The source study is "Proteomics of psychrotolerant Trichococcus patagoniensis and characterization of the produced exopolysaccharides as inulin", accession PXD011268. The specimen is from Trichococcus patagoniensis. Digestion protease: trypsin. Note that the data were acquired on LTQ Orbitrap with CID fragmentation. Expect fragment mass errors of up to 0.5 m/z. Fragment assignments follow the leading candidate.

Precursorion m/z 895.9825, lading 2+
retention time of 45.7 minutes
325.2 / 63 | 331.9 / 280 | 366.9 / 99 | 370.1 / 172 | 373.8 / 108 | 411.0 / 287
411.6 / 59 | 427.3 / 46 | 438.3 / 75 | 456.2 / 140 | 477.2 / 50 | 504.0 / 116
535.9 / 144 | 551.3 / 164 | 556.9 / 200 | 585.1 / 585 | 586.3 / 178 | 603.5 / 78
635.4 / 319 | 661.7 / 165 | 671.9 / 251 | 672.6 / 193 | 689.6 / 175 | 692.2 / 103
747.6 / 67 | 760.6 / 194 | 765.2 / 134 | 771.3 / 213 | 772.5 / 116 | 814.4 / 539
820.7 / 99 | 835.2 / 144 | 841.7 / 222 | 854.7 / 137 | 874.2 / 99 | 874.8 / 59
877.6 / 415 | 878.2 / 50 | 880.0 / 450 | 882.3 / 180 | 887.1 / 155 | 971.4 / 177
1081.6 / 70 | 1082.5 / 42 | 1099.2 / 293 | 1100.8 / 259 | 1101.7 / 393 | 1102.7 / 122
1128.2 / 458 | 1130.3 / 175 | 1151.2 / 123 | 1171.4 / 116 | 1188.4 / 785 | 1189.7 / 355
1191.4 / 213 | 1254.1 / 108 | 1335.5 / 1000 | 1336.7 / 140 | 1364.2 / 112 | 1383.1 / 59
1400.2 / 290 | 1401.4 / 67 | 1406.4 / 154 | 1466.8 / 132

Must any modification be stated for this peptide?
No reportable modification.

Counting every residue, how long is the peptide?
Peptide length = 17 residues.

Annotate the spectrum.
y4	504.0
y5	635.4
y6	692.2
y10	1101.7
y10²⁺	551.3
y11	1188.4
y12	1335.5
y13	1406.4
y14²⁺	760.6
b5	456.2
b10	971.4
y11-NH3	1171.4
b4-H2O	366.9
b5-H2O	438.3
b6-H2O	585.1
b9-H2O	882.3
b11-H2O	1081.6
p-H2O²⁺	887.1
b6-H2O 13C	586.3
y10 13C	1102.7
y12 13C	1336.7

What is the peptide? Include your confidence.
LGTIAFSPLAQGMLTDR (99%)

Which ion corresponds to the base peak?
The m/z 1335.5 peak is y12, meaning the last 12 residues (FSPLAQGMLTDR), charge 1+.